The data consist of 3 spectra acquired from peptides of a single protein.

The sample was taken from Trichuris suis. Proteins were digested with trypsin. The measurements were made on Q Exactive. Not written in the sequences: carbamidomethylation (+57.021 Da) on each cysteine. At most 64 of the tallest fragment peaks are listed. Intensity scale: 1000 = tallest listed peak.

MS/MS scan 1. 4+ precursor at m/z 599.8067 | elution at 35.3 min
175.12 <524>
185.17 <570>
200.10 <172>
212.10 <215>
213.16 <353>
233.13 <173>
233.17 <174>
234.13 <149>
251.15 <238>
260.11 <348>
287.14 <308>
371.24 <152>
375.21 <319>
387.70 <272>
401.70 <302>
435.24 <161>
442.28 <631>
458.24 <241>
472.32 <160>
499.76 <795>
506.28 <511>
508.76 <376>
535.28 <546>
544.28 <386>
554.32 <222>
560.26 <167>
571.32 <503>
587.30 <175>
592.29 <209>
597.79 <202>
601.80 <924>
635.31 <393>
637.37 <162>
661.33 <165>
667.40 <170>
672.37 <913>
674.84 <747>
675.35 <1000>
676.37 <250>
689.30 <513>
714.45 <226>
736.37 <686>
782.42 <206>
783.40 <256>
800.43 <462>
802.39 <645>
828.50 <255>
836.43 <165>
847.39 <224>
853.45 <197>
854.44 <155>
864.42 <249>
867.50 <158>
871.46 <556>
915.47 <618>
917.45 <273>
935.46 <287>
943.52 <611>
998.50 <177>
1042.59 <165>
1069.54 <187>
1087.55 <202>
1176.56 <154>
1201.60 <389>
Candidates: {"N[Deamidated]GLHHEILTANFLAQTEALM[Oxidation]R": 0.85}
Marked peaks:
175.12 <524> <y1>
185.17 <570> <?>
200.10 <172> <AQ internal>
212.10 <215> <b4++>
213.16 <353> <?>
233.13 <173> <?>
233.17 <174> <?>
234.13 <149> <?>
251.15 <238> <LH internal>
260.11 <348> <?>
287.14 <308> <TAN internal>
371.24 <152> <y3-CH4SO>
375.21 <319> <NFL internal>
387.70 <272> <?>
401.70 <302> <b7++>
435.24 <161> <y3>
442.28 <631> <y4-CH4SO>
458.24 <241> <b8++>
472.32 <160> <?>
499.76 <795> <b9-H2O++>
506.28 <511> <y4>
508.76 <376> <b9++>
535.28 <546> <b10-H2O++>
544.28 <386> <b10++>
554.32 <222> <?>
560.26 <167> <b5>
571.32 <503> <y5-CH4SO>
587.30 <175> <?>
592.29 <209> <b11-H2O++>
597.79 <202> <?>
601.80 <924> <?>
635.31 <393> <y5>
637.37 <162> <?>
661.33 <165> <?>
667.40 <170> <?>
672.37 <913> <y6-CH4SO>
674.84 <747> <b12++>
675.35 <1000> <?>
676.37 <250> <?>
689.30 <513> <b6>
714.45 <226> <?>
736.37 <686> <y6>
782.42 <206> <?>
783.40 <256> <?>
800.43 <462> <y7-CH4SO>
802.39 <645> <b7>
828.50 <255> <?>
836.43 <165> <?>
847.39 <224> <?>
853.45 <197> <?>
854.44 <155> <?>
864.42 <249> <y7>
867.50 <158> <?>
871.46 <556> <y8-CH4SO>
915.47 <618> <b8>
917.45 <273> <y8-H2O>
935.46 <287> <y8>
943.52 <611> <?>
998.50 <177> <b9-H2O>
1042.59 <165> <?>
1069.54 <187> <b10-H2O>
1087.55 <202> <b10>
1176.56 <154> <?>
1201.60 <389> <b11>

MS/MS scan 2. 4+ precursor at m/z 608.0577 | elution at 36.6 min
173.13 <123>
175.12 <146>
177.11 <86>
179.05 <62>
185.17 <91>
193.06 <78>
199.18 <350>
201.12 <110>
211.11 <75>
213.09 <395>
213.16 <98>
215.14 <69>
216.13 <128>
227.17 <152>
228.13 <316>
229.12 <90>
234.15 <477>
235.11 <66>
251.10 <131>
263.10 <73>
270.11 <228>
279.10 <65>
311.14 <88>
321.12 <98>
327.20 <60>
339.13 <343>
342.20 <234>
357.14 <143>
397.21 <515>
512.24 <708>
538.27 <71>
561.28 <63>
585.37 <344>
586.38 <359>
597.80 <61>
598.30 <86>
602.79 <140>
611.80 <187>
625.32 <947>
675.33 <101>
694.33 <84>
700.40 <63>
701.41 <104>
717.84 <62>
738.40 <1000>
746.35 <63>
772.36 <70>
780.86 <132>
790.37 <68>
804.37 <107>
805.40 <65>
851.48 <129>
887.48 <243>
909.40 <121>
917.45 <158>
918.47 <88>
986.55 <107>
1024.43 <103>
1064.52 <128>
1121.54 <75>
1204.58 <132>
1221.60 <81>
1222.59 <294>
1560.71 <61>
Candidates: {"FDKFHQ[Deamidated]LFGTPDGSILIDYSK": 0.98}
Marked peaks:
173.13 <123> <SI-CO internal>
175.12 <146> <?>
177.11 <86> <?>
179.05 <62> <?>
185.17 <91> <?>
193.06 <78> <?>
199.18 <350> <IL-CO internal>
201.12 <110> <SI internal>
211.11 <75> <?>
213.09 <395> <PD internal>
213.16 <98> <?>
215.14 <69> <?>
216.13 <128> <y2-H2O>
227.17 <152> <IL internal>
228.13 <316> <?>
229.12 <90> <?>
234.15 <477> <y2>
235.11 <66> <a2>
251.10 <131> <YS internal>
263.10 <73> <b2>
270.11 <228> <PDG internal>
279.10 <65> <DY internal>
311.14 <88> <?>
321.12 <98> <?>
327.20 <60> <?>
339.13 <343> <?>
342.20 <234> <LID internal>
357.14 <143> <PDGS internal>
397.21 <515> <y3>
512.24 <708> <y4>
538.27 <71> <b4>
561.28 <63> <b9++>
585.37 <344> <?>
586.38 <359> <?>
597.80 <61> <?>
598.30 <86> <?>
602.79 <140> <b10-H2O++>
611.80 <187> <b10++>
625.32 <947> <y5>
675.33 <101> <b5>
694.33 <84> <?>
700.40 <63> <?>
701.41 <104> <?>
717.84 <62> <b12++>
738.40 <1000> <y6>
746.35 <63> <b13++>
772.36 <70> <?>
780.86 <132> <b14-H2O++>
790.37 <68> <?>
804.37 <107> <b6>
805.40 <65> <?>
851.48 <129> <y7>
887.48 <243> <?>
909.40 <121> <?>
917.45 <158> <b7>
918.47 <88> <?>
986.55 <107> <?>
1024.43 <103> <?>
1064.52 <128> <b8>
1121.54 <75> <b9>
1204.58 <132> <b10-H2O>
1221.60 <81> <?>
1222.59 <294> <b10>
1560.71 <61> <b14-H2O>

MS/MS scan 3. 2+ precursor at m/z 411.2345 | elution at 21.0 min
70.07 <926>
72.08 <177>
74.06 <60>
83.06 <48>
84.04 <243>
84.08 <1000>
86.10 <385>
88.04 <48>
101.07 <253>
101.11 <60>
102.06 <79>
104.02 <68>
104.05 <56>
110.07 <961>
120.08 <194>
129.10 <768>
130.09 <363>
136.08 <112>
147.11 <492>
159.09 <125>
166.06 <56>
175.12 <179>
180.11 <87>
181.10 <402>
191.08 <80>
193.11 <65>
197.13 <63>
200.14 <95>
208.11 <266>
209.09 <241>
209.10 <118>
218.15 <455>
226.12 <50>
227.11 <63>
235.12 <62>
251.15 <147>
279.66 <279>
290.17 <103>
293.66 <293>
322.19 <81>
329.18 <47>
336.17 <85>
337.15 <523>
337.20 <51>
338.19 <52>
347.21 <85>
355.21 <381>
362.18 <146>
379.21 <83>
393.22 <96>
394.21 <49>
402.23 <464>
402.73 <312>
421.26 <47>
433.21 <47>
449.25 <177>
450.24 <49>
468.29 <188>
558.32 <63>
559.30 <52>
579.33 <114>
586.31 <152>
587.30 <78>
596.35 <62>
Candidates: {"QPQLHAK": 0.99}
Marked peaks:
70.07 <926> <imm. P>
72.08 <177> <?>
74.06 <60> <?>
83.06 <48> <?>
84.04 <243> <imm. Q-NH3>
84.08 <1000> <imm. K-NH3>
86.10 <385> <imm. L/I>
88.04 <48> <?>
101.07 <253> <a1>
101.11 <60> <imm. K>
102.06 <79> <?>
104.02 <68> <?>
104.05 <56> <?>
110.07 <961> <imm. H>
120.08 <194> <?>
129.10 <768> <y1-H2O>
130.09 <363> <y1-NH3>
136.08 <112> <?>
147.11 <492> <y1>
159.09 <125> <?>
166.06 <56> <?>
175.12 <179> <?>
180.11 <87> <?>
181.10 <402> <?>
191.08 <80> <?>
193.11 <65> <?>
197.13 <63> <?>
200.14 <95> <y2-H2O>
208.11 <266> <b2-H2O>
209.09 <241> <b2-NH3>
209.10 <118> <HA internal>
218.15 <455> <y2>
226.12 <50> <b2>
227.11 <63> <?>
235.12 <62> <?>
251.15 <147> <LH internal>
279.66 <279> <?>
290.17 <103> <y5-NH3++>
293.66 <293> <b5-H2O++>
322.19 <81> <LHA internal>
329.18 <47> <b6-H2O++>
336.17 <85> <b3-H2O>
337.15 <523> <b3-NH3>
337.20 <51> <y3-H2O>
338.19 <52> <?>
347.21 <85> <y6++>
355.21 <381> <y3>
362.18 <146> <?>
379.21 <83> <QLH internal>
393.22 <96> <?>
394.21 <49> <?>
402.23 <464> <p-H2O++>
402.73 <312> <p-NH3++>
421.26 <47> <?>
433.21 <47> <?>
449.25 <177> <b4-H2O>
450.24 <49> <QLHA internal>
468.29 <188> <y4>
558.32 <63> <?>
559.30 <52> <?>
579.33 <114> <y5-NH3>
586.31 <152> <b5-H2O>
587.30 <78> <b5-NH3>
596.35 <62> <y5>

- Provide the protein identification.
  Glucose-6-phosphate isomerase (M513_06373, A0A085M671).

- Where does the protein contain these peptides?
  FDKFHQLFGTPDGSILIDYSK (188-208), NGLHHEILTANFLAQTEALMR (568-588), QPQLHAK (676-682).

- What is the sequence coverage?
  49 of its 1108 residues (4%).